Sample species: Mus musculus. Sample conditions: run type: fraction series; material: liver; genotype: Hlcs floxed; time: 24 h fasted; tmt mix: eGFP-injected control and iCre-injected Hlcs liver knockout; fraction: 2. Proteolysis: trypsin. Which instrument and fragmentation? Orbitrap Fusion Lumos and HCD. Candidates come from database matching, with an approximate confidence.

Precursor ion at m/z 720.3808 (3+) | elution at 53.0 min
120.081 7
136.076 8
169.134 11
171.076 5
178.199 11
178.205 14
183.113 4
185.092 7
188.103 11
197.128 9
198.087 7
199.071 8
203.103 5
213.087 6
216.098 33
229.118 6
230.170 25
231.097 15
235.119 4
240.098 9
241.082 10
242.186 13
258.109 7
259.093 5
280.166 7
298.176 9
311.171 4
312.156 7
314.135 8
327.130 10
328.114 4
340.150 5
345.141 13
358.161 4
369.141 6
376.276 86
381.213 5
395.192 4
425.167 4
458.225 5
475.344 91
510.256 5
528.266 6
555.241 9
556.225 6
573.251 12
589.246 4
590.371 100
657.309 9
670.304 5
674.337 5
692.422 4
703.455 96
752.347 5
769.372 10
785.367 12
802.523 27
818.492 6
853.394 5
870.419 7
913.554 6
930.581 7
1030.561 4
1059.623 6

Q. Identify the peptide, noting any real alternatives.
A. NTELDPVTTEEQVLDVK[+229.1629]
Estimated probability: 99%

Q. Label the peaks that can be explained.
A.
m/z 590.371: y3
m/z 703.455: y4
m/z 475.344: y2
m/z 376.276: y1
m/z 216.098: b2
m/z 802.523: y5
m/z 230.170: cleaved tag
m/z 231.097: int. TE
m/z 345.141: b3
m/z 573.251: b5
m/z 169.134: int. PV-28
m/z 188.103: a2
m/z 241.082: int. EE-18
m/z 327.130: b3-18
m/z 769.372: b7
m/z 657.309: int. PVTTEE
m/z 298.176: int. PVT
m/z 555.241: b5-18
m/z 197.128: int. PV
m/z 240.098: int. EQ-18
m/z 199.071: b2-17
m/z 258.109: int. EQ
m/z 198.087: b2-18
m/z 930.581: y6
m/z 185.092: int. DP-28
m/z 870.419: b8
m/z 280.166: int. PVT-18
m/z 312.156: int. DPV
m/z 213.087: int. DP
m/z 556.225: b5-17
m/z 229.118: int. LD
m/z 1059.623: y7
m/z 528.266: int. PVTTE
m/z 913.554: y6-17
m/z 203.103: int. TT
m/z 670.304: b6
m/z 340.150: int. ELD-18
m/z 259.093: int. EE
m/z 458.225: b4
m/z 752.347: b7-17
m/z 853.394: b8-17
m/z 328.114: b3-17
m/z 358.161: int. ELD

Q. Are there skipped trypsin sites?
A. Count: 0.